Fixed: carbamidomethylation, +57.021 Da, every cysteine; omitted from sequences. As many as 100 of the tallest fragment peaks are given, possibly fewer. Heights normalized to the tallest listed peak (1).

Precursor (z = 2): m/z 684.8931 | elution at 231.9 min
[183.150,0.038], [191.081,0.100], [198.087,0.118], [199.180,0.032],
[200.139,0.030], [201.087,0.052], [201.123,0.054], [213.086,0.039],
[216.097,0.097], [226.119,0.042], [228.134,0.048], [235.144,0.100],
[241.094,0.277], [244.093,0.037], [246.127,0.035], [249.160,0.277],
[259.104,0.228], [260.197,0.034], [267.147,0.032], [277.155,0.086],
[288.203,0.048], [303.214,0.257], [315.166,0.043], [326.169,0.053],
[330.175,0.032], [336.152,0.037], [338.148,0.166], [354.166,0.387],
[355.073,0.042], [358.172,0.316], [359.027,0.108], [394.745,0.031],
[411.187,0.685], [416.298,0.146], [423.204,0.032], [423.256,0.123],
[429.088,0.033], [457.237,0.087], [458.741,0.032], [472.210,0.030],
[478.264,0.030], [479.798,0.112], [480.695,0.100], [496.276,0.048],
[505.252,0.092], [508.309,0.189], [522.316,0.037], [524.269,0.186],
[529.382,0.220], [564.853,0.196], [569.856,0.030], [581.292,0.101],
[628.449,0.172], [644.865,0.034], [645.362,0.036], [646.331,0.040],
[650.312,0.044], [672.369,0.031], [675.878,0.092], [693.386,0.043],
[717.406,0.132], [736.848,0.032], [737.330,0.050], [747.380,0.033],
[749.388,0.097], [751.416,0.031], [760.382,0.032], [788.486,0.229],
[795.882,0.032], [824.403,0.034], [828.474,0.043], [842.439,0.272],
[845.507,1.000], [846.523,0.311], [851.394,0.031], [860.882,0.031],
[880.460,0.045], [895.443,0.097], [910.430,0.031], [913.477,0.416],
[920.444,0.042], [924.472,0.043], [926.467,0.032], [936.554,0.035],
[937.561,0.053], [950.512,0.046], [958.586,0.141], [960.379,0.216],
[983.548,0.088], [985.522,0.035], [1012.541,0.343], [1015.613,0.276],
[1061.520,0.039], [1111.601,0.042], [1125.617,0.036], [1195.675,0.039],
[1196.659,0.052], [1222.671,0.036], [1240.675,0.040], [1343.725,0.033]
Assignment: [Gln->pyro-Glu]-QELGLGCVLIRK (near certain)
PTMs: cyclisation to pyroglutamate on the N-terminus | Molecular formula: C60H105N17O17S | Mass error: +8.9 ppm | Matched intensity: 44% | Bonds covered: 10 of 11
Peak identities:
303.214 → y2
416.298 → y3
529.382 → y4
628.449 → y5
788.486 → y6
394.745 → y6++
845.507 → y7
423.256 → y7++
958.586 → y8
479.798 → y8++
1015.613 → y9
508.309 → y9++
564.853 → y10++
354.166 → b3
411.187 → b4
524.269 → b5
581.292 → b6
1222.671 → b11
828.474 → y7-NH3
336.152 → b3-H2O
213.086 → a2
326.169 → a3
496.276 → a5
675.878 → prec-H2O++
228.134 → int GLG

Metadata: The analysed material came from Homo sapiens. Sample conditions: material: cell lysate tryptic digest; method: 1D RP UHPLC-MS/MS, 480 min gradient. Spectra were acquired by HCD fragmentation.